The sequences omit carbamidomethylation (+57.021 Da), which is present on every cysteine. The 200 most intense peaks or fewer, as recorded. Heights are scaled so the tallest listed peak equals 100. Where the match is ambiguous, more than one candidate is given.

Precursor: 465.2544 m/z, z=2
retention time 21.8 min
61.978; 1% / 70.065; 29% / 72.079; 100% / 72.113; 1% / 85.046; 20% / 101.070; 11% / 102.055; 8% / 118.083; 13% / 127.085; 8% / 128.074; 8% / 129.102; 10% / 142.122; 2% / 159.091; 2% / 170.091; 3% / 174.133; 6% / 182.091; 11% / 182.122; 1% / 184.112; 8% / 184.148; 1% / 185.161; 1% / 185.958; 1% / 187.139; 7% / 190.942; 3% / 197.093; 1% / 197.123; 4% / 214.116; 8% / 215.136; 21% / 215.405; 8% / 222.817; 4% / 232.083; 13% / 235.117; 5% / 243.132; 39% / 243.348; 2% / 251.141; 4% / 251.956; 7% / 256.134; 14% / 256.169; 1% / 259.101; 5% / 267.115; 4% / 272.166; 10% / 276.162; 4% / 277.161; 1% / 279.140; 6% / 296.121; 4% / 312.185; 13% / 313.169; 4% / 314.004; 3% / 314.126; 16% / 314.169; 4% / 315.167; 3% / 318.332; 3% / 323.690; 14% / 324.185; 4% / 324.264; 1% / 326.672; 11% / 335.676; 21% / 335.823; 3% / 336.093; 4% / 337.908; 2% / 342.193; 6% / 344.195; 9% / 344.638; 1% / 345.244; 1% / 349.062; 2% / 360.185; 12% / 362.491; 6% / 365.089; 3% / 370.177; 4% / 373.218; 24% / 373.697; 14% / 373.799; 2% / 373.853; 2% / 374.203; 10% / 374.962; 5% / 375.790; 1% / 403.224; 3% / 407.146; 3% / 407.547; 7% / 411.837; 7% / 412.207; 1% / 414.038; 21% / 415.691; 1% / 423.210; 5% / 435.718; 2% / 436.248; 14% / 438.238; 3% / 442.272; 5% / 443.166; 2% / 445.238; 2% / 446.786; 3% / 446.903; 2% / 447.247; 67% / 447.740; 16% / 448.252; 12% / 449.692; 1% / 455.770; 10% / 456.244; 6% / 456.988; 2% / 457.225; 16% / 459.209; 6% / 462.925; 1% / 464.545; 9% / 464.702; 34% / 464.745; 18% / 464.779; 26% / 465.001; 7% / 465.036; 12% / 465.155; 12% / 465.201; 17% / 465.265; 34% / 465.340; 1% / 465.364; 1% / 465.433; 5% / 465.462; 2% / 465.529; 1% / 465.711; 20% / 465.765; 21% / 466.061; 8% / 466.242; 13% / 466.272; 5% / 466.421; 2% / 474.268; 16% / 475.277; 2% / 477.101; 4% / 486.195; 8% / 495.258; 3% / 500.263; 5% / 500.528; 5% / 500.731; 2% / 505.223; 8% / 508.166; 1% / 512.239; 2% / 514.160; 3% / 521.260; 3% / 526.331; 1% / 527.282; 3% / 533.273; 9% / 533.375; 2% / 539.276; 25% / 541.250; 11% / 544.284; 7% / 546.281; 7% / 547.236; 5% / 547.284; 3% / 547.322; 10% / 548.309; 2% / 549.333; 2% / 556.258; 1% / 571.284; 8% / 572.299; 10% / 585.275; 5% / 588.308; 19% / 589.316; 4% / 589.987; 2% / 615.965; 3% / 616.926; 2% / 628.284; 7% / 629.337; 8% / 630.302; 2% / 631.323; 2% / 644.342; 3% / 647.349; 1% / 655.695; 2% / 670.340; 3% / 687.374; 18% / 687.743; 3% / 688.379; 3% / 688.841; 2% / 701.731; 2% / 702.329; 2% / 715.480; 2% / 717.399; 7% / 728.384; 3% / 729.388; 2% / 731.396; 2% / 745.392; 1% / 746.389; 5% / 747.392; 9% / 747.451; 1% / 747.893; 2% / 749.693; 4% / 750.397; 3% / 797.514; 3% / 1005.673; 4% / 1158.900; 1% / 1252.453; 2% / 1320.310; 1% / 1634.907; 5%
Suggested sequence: EIVNTPTR (0.98)
Bonds covered: 5 of 7
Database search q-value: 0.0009
Neutral mass: 928.494 Da
Peak labels: 70.07 = imm. P, 72.08 = imm. V, 102.06 = a1, 215.14 = a2, 243.13 = b2, 276.16 = y2, 315.17 = internal VNT, 324.19 = b3-H2O, 335.68 = y6-NH3++, 344.20 = y6++, 373.22 = y3, 438.24 = b4-H2O, 456.24 = b4, 474.27 = y4, 539.28 = b5-H2O, 571.28 = y5-NH3, 588.31 = y5, 589.32 = y5 iso1, 670.34 = y6-NH3, 687.37 = y6, 688.38 = y6 iso1

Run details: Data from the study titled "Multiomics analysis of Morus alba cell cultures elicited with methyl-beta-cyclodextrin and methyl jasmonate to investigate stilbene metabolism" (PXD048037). Species: Morus alba. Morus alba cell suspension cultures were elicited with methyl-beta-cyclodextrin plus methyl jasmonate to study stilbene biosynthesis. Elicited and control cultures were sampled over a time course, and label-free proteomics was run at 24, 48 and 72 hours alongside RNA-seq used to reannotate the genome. Recorded for this sample: material: suspension culture cells; extract: total protein, phenol extraction, tryptic digest. Proteolytic enzyme: trypsin. For these measurements the instrument was 6550 iFunnel Q-TOF LC/MS and fragmentation was done by CID.